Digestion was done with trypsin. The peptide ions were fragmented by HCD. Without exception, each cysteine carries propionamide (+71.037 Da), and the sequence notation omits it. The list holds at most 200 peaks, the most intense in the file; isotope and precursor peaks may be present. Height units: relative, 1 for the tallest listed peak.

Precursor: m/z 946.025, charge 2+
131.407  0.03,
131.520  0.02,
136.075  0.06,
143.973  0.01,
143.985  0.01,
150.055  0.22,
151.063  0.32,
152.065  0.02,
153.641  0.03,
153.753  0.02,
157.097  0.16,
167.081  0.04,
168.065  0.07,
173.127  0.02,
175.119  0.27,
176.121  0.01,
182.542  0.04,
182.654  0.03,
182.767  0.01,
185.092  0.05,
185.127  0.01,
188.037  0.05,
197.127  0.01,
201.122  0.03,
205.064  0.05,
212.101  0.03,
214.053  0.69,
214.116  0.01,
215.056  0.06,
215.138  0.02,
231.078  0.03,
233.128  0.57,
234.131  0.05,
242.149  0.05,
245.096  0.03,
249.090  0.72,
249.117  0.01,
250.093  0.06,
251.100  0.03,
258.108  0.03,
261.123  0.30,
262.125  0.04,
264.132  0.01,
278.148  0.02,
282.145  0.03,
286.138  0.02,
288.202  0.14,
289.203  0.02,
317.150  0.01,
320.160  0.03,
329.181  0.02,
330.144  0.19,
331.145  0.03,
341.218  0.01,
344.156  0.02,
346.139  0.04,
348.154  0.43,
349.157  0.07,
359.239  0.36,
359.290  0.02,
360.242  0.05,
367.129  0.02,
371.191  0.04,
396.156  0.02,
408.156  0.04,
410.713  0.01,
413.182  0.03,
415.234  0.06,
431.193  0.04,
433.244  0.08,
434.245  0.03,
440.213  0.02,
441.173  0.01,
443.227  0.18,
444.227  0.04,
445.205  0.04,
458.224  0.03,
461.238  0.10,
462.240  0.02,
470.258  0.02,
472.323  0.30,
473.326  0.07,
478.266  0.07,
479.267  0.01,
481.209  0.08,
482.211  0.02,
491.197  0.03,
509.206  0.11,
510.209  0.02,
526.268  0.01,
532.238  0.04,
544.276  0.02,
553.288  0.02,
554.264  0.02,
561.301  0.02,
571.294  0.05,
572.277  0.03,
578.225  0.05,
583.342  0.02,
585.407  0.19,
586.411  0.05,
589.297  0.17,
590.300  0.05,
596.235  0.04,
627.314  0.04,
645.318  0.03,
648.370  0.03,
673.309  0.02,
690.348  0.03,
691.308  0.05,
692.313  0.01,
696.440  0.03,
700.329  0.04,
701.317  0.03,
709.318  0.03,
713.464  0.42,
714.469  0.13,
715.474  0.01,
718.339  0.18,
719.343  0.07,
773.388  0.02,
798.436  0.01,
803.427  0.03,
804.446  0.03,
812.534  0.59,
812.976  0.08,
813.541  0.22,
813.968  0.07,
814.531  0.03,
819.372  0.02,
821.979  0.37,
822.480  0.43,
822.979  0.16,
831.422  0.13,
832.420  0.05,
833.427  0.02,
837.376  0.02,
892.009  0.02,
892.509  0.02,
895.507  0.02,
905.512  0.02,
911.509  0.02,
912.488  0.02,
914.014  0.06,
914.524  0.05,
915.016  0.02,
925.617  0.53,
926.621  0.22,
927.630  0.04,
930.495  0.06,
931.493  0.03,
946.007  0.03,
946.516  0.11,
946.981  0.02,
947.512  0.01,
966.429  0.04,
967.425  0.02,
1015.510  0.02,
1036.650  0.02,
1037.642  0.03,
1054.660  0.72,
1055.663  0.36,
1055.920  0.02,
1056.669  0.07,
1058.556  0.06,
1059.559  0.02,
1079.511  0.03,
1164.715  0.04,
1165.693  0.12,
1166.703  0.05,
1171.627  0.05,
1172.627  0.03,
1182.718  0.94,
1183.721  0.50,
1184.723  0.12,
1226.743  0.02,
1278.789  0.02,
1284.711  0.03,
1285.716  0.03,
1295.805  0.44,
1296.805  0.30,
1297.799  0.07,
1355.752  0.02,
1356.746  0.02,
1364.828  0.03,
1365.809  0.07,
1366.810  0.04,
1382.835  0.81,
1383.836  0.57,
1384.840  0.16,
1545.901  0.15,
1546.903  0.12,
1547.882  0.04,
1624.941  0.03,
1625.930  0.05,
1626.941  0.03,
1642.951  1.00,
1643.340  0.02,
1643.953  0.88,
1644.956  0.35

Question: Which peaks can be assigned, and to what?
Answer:
mz,ion
1642.95,y(14)
1182.72,y(10)
1643.95,y(14) 13C
1382.84,y(12)
249.09,b(2)
1054.66,y(9)
812.53,y(7)
1383.84,y(12) 13C
233.13,internal PY-CO
925.62,y(8)
1183.72,y(10) 13C
1295.81,y(11)
822.48,y(14)++ 13C
348.15,internal PYS
713.46,y(6)
821.98,y(14)++
1055.66,y(9) 13C
359.24,y(3)
1644.96,y(14) 13C2
1296.81,y(11) 13C
261.12,internal PY
472.32,y(4)
175.12,y(1)
813.54,y(7) 13C
926.62,y(8) 13C
330.14,internal PYS-H2O
585.41,y(5)
718.34,internal PYSLQE
589.30,internal PYSLQ
822.98,y(14)++ 13C2
1384.84,y(12) 13C2
1545.90,y(13)
288.20,y(2)
714.47,y(6) 13C
1184.72,y(10) 13C2
1546.90,y(13) 13C
1165.69,y(10)-NH3
509.21,b(4)
461.24,internal PYSL
481.21,a(4)
812.98,y(14)-H2O++
1297.80,y(11) 13C2
1056.67,y(9) 13C2
1365.81,y(12)-NH3
349.16,internal PYS 13C
719.34,internal PYSLQE 13C
473.33,y(4) 13C
250.09,b(2) 13C
136.08,immonium Y
914.01,parent-CH4SO++
1625.93,y(14)-NH3
185.09,b(2)-CH4SO
586.41,y(5) 13C
578.23,b(5)-H2O
590.30,internal PYSLQ 13C
234.13,internal PY-CO 13C
914.52,parent-CH4SO++ 13C
360.24,y(3) 13C
242.15,internal LQ
1166.70,y(10)-NH3 13C
691.31,b(6)-H2O
371.19,internal LQE
346.14,b(3)
596.24,b(5)
1164.72,y(10)-H2O
532.24,b(5)-CH4SO
927.63,y(8) 13C2
408.16,internal M(+15.99)PY
966.43,b(8)
1366.81,y(12)-NH3 13C
262.13,internal PY 13C
445.21,b(4)-CH4SO
1364.83,y(12)-H2O
458.22,internal SLQE
709.32,b(6)
245.10,internal M(+15.99)P
1079.51,b(9)
258.11,internal QE
1624.94,y(14)-H2O
1626.94,y(14)-NH3 13C
282.15,b(3)-CH4SO
696.44,y(6)-NH3
491.20,b(4)-H2O
201.12,internal SL
231.08,b(2)-H2O
331.15,internal PYS-H2O 13C
1037.64,y(9)-NH3
462.24,internal PYSL 13C
1036.65,y(9)-H2O
837.38,b(7)
329.18,internal SLQ
819.37,b(7)-H2O
173.13,internal SL-CO
1015.51,b(9)-CH4SO
510.21,b(4) 13C
482.21,a(4) 13C
289.20,y(2) 13C
967.43,b(8) 13C
470.26,internal QEIV
692.31,b(6)-H2O 13C
715.47,y(6) 13C2
185.13,internal LA
341.22,internal IVQ
176.12,y(1) 13C

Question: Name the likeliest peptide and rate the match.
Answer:
- TM(+15.99)PYSLQEIVQILAIR, confident